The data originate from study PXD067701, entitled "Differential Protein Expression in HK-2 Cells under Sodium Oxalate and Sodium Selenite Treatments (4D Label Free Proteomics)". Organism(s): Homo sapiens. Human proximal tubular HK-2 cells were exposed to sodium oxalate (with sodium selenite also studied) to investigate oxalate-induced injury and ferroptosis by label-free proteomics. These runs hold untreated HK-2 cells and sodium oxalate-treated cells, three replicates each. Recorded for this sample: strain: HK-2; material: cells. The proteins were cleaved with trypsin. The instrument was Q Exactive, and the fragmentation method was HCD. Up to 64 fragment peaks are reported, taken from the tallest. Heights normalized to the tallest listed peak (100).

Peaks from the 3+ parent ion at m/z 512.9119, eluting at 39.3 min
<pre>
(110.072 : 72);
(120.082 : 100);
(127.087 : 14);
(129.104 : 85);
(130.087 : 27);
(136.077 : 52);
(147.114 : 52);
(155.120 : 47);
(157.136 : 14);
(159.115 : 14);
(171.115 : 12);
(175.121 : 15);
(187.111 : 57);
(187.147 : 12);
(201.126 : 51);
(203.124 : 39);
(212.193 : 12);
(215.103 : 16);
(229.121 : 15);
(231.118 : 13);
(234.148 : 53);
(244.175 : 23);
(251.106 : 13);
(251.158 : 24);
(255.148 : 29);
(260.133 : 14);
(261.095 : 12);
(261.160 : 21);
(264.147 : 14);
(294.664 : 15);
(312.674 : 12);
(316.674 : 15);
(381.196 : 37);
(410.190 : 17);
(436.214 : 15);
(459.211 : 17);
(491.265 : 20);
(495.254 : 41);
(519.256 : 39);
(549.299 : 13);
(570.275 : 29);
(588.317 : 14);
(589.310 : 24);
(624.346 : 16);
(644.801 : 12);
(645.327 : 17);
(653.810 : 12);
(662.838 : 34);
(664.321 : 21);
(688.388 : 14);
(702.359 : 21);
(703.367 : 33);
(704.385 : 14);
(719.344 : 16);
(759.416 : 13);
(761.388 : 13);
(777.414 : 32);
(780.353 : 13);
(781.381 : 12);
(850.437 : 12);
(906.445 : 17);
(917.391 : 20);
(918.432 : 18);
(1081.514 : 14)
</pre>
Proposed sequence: VMEFLHEC[Carbamidomethyl]MVNK (prob. 0.99)
Formula: C66H105N17O19S3; Monoisotopic mass: 1535.6935 Da; Mass error: +13.3 ppm; Share of listed intensity explained: 31%; Source protein: DBIRD complex subunit ZNF326 (ZNF326, Q5BKZ1); Protein positions: 353-364; Species: Homo sapiens; Peptide ends: one end was not made by the enzyme; Stretches of unproven order: V1-M2, E3-L5, E7-C8, M9-V10
Assigned peaks: 147.114 -> y_1+ +K; 261.160 -> y_2+ +N; 491.265 -> y_4+ +MV; 780.353 -> y_6+ +EC[Carbamidomethyl]; 917.391 -> y_7+ +H; 459.211 -> y_7++; 653.810 -> y_10++ +EFL; 231.118 -> b_2+ +VM; 129.104 -> y_1-H2O+; 130.087 -> y_1-NH3+; 644.801 -> y_10-H2O++; 203.124 -> a_2+; 110.072 -> imm H; 120.082 -> imm F